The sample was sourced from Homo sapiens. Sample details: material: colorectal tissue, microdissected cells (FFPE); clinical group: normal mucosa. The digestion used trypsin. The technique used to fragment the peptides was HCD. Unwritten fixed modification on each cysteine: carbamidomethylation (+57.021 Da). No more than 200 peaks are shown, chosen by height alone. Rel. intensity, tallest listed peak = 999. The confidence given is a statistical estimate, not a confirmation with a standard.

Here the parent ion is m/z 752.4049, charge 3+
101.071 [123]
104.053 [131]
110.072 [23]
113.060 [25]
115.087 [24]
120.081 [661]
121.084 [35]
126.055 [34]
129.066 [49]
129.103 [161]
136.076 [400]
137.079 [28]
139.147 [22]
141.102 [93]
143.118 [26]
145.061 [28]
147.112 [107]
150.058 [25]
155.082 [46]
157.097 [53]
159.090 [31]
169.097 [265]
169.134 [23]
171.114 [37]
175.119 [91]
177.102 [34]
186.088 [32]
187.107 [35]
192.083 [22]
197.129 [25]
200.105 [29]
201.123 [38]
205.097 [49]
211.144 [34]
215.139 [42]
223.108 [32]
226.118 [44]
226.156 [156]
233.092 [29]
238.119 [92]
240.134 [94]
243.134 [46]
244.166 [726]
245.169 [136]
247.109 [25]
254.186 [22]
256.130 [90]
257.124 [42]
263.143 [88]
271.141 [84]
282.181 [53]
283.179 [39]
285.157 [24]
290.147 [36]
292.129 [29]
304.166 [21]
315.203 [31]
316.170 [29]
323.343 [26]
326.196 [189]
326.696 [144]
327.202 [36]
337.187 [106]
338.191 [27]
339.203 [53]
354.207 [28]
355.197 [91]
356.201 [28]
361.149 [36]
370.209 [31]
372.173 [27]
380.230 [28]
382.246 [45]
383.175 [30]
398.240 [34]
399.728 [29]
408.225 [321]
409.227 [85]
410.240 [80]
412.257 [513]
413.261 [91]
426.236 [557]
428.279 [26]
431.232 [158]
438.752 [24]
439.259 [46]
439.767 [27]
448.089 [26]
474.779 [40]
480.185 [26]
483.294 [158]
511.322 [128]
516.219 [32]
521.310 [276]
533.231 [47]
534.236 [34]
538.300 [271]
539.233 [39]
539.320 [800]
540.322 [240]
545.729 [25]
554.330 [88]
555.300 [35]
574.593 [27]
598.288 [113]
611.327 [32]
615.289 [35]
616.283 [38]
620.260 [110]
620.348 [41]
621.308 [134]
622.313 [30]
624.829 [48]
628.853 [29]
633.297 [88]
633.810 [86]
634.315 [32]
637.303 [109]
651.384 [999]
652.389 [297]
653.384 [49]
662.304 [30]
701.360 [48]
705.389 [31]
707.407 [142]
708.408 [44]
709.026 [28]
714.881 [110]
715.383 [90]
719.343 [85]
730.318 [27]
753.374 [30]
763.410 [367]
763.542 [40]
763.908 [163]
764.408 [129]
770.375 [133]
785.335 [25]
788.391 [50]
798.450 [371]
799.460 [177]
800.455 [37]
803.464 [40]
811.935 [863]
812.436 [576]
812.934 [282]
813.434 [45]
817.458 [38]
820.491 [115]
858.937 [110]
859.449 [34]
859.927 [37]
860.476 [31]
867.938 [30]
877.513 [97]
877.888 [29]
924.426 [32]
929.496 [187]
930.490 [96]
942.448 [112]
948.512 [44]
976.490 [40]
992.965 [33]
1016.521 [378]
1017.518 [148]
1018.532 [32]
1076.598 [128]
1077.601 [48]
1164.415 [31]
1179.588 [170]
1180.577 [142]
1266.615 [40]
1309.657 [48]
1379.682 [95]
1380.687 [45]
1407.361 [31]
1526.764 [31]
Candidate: PGTVAIPAIGAQYSMFPAAPAPK (near certain, 99%)
Formula: C105H163N25O28S; Backbone bonds with an ion: 19 of 22; Species: Homo sapiens; Residues whose order the peaks leave open: P1-G2, P7-A8, A11-Q12
Fragment annotation:
- 147.112: y1 +K
- 244.166: y2 +P
- 315.203: y3 +A
- 412.257: y4 +P
- 483.294: y5 +A
- 554.330: y6 +A
- 651.384: y7 +P
- 326.196: y7^2
- 798.450: y8 +F
- 399.728: y8^2
- 929.496: y9 +M
- 1016.521: y10 +S
- 1179.588: y11 +Y
- 858.937: y17^2
- 155.082: b2 +PG
- 256.130: b3 +T
- 355.197: b4 +V
- 426.236: b5 +A
- 539.320: b6 +I
- 707.407: b8 +PA
- 820.491: b9 +I
- 877.513: b10 +G
- 1076.598: b12 +AQ
- 129.103: y1-H2O
- 226.156: y2-H2O
- 238.119: b3-H2O
- 337.187: b4-H2O
- 408.225: b5-H2O
- 521.310: b6-H2O
- 327.202: a4
- 398.240: a5
- 511.322: a6
- 129.066: int. GA
- 141.102: int. PA-CO
- 143.118: int. VA-CO
- 169.097: int. PA
- 171.114: int. VA
- 200.105: int. AQ
- 201.123: int. TV
- 211.144: int. IP
- 240.134: int. PAA
- 257.124: int. GAQ
- 282.181: int. AIP
- 292.129: int. QY
- 339.203: int. PAIG
- 370.209: int. IGAQ
- 410.240: int. PAIGA
- 538.300: int. PAIGAQ
- 101.071: immonium Q
- 104.053: immonium M
- 120.081: immonium F
- 136.076: immonium Y
- 121.084: immonium F+i
- 137.079: immonium Y+i
- 245.169: y2+i
- 326.696: y7^2+i
- 338.191: b4-H2O+i
- 356.201: b4+i
- 409.227: b5-H2O+i
- 413.261: y4+i
- 540.322: b6+i
- 652.389: y7+i
- 708.408: b8+i
- 799.460: y8+i
- 1017.518: y10+i
- 1077.601: b12+i